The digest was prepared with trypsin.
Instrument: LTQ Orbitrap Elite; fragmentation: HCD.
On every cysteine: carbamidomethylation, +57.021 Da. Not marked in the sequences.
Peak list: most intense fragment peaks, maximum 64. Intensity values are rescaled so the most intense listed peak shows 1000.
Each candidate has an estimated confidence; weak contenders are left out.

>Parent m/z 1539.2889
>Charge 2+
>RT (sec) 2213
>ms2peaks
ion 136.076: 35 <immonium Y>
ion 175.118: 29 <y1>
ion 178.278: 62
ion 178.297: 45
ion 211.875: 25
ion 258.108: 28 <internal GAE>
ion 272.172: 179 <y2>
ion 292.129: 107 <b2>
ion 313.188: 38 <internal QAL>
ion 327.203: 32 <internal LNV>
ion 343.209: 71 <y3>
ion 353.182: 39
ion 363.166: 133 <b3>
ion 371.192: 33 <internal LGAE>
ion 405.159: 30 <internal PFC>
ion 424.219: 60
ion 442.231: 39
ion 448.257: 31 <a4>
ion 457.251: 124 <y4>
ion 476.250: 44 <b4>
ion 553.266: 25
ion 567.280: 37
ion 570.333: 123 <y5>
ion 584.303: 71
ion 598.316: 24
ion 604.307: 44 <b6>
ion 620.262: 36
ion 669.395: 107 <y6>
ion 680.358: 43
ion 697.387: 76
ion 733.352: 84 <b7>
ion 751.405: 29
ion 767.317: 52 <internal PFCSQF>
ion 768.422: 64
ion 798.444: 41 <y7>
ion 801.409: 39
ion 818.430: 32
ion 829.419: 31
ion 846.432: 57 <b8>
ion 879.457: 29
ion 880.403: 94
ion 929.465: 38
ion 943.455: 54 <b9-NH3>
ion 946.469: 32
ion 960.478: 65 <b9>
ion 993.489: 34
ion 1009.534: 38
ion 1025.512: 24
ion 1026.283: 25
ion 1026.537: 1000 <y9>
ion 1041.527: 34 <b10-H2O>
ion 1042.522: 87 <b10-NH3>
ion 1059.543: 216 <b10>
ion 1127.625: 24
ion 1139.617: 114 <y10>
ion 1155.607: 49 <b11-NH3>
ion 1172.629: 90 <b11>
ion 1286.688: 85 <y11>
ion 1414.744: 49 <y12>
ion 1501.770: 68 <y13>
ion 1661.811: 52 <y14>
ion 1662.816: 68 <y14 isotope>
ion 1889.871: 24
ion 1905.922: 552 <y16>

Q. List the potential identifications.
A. YQALGAELNVLPFCSQFIPMEVINAPR, 99%

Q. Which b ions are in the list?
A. b2, b3, b4, b6, b7, b8, b9, b10 and b11.

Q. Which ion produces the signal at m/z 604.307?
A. That's b6 at m/z 604.307, in other words the first 6 residues (YQALGA), charge 1+.